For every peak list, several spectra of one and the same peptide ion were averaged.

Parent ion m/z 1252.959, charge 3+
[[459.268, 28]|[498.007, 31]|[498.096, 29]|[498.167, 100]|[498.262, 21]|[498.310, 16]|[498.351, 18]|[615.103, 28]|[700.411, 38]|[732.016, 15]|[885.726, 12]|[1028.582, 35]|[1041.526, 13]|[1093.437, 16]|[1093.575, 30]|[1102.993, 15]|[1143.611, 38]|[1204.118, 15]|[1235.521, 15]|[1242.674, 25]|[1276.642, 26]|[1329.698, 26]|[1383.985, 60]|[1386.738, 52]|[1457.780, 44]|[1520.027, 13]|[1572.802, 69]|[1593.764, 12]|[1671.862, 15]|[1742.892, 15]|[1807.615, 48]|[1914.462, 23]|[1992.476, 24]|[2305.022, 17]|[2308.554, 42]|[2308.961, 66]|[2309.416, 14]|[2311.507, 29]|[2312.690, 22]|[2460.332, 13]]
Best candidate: ATTVN(+0.98)GGTVHFKGEVVNAAC(+57.02)AVDAGSVDQTVQLGQVR
Confidence in the match: favoured, 75%
Alternatives: ATTVNGGTVHFKGEVVN(+0.98)AAC(+57.02)AVDAGSVDQTVQLGQVR [outside chance, 15%]
Localization is not certain.
Organism: Escherichia coli
What each peak is (best match): {"y4": 459.268, "y6": 700.411, "y9": 1028.582, "y10": 1143.611, "y11": 1242.674, "y12": 1329.698, "y13": 1386.738, "y14": 1457.780, "y15": 1572.802, "y16": 1671.862, "y17": 1742.892}

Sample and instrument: The biological material was derived from Escherichia coli. Fragmentation type: HCD.